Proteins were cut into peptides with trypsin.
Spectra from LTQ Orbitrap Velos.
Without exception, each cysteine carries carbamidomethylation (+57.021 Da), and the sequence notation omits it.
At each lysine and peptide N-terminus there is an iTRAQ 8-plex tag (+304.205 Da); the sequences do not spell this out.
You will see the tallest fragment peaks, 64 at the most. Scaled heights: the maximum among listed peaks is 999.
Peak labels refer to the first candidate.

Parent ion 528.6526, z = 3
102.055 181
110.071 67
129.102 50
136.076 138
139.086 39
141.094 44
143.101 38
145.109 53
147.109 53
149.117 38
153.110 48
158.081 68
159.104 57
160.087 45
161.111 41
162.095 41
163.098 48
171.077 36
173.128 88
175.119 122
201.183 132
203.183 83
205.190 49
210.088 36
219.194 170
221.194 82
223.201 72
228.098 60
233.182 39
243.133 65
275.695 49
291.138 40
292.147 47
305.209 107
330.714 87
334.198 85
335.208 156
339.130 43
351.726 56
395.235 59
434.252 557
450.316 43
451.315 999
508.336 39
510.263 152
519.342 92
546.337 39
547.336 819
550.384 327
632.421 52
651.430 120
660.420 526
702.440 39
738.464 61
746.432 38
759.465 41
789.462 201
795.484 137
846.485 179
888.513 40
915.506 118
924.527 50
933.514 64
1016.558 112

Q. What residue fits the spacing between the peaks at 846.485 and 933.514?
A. The interval measures 87.029 and matches serine (S), residue mass 87.032.

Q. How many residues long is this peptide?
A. Residues: 9.

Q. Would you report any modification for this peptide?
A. Yes, the peptide is modified: deamidation on Q1.

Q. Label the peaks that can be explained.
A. Imm-E (102.06); LE internal (243.13); y2(2+) (275.70); intact tag (305.21); b1 (434.25); y1 (451.32); a2 (519.34); b2 (547.34); y2 (550.38); a3 (632.42); y3 (651.43); b3 (660.42); y4 (738.46); b4 (789.46); y5 (795.48); b5 (846.49); b6-H2O (915.51); y6 (924.53); b6 (933.51); b7-H2O (1016.56)

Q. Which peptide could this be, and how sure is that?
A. Q[+0.9840]ILEGSTVK 99%

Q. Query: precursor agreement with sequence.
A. The expected m/z is 528.6537, making the error -2.0 ppm.

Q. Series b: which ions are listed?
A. b1, b2, b3, b4, b5 and b6.

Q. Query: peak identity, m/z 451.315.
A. Peak at m/z 451.315, assigned y1: the last residue (K), charge 1+.